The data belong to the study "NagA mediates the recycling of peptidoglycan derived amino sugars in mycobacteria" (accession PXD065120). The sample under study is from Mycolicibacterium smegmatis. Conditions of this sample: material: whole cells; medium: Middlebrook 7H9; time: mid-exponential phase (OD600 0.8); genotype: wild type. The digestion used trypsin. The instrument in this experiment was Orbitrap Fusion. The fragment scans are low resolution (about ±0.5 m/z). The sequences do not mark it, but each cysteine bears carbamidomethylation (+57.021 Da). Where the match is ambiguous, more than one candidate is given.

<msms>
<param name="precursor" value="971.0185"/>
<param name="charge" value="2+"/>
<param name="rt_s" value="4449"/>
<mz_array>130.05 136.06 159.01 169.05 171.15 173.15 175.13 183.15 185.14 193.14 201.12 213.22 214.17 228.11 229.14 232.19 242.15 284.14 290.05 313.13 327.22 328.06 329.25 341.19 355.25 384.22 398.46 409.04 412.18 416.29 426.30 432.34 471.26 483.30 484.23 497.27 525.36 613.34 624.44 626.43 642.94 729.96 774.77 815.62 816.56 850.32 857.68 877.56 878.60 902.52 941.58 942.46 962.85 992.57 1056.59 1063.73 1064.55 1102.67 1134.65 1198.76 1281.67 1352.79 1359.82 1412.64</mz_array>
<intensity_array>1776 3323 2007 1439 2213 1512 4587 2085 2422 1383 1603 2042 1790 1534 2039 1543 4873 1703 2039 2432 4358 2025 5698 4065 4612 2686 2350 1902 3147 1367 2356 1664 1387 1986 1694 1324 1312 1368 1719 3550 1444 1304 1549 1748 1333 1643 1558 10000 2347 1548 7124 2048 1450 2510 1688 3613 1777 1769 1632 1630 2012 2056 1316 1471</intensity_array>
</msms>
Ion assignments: 175.13 y1, 416.29 y4, 626.43 y6, 941.58 y9, 1056.59 y10, 1198.76 y12, 171.15 b2, 242.15 b3, 355.25 b4, 525.36 b6, 1412.64 b15, 426.30 a5, 497.27 a6, 327.22 y3-H2O or a4, 942.46 y9 isotope
Candidates:
1. LGAIVAAM[+15.9949]AADPAM[+15.9949]PLAAVR	98%
Elemental formula: C84H145N23O25S2 | Calculated monoisotopic mass: 1940.0223 Da | Precursor mass error: +0.1 ppm | Matched intensity: 29% | Bond coverage: 11 of 19 | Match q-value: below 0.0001